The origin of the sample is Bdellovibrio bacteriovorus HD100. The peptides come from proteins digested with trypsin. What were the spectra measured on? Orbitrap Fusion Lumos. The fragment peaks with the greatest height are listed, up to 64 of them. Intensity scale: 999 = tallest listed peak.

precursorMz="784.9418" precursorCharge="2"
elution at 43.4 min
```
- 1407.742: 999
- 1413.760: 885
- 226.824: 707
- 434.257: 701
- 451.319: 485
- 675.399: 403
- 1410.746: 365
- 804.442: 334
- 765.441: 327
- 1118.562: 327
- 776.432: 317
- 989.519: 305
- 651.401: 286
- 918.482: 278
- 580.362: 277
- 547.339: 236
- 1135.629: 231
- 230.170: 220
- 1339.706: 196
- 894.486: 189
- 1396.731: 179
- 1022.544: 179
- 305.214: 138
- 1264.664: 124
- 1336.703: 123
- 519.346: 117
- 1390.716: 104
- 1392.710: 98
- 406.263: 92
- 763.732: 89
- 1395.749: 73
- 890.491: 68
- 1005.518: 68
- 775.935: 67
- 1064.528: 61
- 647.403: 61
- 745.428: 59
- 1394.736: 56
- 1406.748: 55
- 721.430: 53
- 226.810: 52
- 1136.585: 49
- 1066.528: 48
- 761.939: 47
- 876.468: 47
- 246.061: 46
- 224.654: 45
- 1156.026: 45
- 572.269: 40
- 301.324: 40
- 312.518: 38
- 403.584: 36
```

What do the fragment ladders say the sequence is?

Precursor (2+) at m/z 784.9418: neutral mass 1567.869 Da.

From the C-terminus, the y series, with water plus one proton (19.018) as its origin:
y1 451.319: +432.301 = K(+304.21)
y2 580.362: +129.043 = E
y3 651.401: +71.039 = A
y4 765.441: +114.040 = N
y5 894.486: +129.045 = E
y6 1022.544: +128.058 = Q
y7 1135.629: +113.085 = L/I
From the last y ion to the intact peptide (MH+): 433.25 = E with the terminal +304.21

b series, N-terminal end first, starting from the mass of a proton (1.007):
b1 434.257: +433.250 = E with the terminal +304.21
b2 547.339: +113.082 = L/I
b3 675.399: +128.060 = Q
b4 804.442: +129.043 = E
b5 918.482: +114.040 = N
b6 989.519: +71.037 = A
b7 1118.562: +129.043 = E
Mass difference, last b ion to MH+ minus H2O: 432.30 = K(+304.21)

The spectrum is assigned to [+304.2071]-ELQENAEK[+304.2071], calculated mass 1567.870 Da. Note that the steps do not separate L from I.

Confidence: secure
Ions assigned:
ion	m/z
whole tag	305.214
a(1)	406.263
b(1)	434.257
y(1)	451.319
a(2)	519.346
b(2)	547.339
y(2)	580.362
a(3)	647.403
y(3)	651.401
b(3)	675.399
y(4)	765.441
precursor-H2O++	775.935
precursor-NH3++	776.432
b(4)	804.442
y(5)-H2O	876.468
a(5)	890.491
y(5)	894.486
b(5)	918.482
b(6)	989.519
y(6)-NH3	1005.518
y(6)	1022.544
b(7)	1118.562
y(7)	1135.629